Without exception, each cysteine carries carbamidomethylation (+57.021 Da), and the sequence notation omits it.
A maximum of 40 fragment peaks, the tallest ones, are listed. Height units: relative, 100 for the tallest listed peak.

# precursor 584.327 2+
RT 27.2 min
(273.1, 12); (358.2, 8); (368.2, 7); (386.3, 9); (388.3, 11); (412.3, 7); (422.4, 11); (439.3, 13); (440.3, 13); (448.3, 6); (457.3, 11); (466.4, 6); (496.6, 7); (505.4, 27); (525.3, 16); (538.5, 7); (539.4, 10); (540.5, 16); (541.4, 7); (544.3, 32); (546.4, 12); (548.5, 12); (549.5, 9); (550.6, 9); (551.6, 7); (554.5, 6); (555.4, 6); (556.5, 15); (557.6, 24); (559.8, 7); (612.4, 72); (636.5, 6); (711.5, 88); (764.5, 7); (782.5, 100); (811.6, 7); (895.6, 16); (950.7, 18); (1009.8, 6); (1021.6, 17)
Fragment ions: b(3) at 273.1; a(4) at 358.2; b(4)-18 at 368.2; b(4) at 386.3; y(4) at 388.3; b(5)-18 at 439.3; y(9)^2 at 448.3; b(5) at 457.3; y(10)^2 at 505.4; y(5) at 525.3; b(6)-18 at 538.5; b(6)-17 at 539.4; y(6) at 612.4; y(7) at 711.5; y(8)-18 at 764.5; y(8) at 782.5; y(9) at 895.6; b(10) at 950.7; y(10) at 1009.8; b(11) at 1021.6
Candidate: SANLAVSHGLAK
How sure: very high, 99%
Next best: n/a
PTMs: none
Elemental formula: C50H86N16O16
Calculated monoisotopic mass: 1166.6408 Da
Bonds covered: 9 of 11
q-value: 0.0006
Residues whose order the peaks leave open: S1-A2, G9-L10

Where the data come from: Enzyme used for proteolysis: trypsin. Fragments were measured at unit resolution, so match them within 0.5 m/z.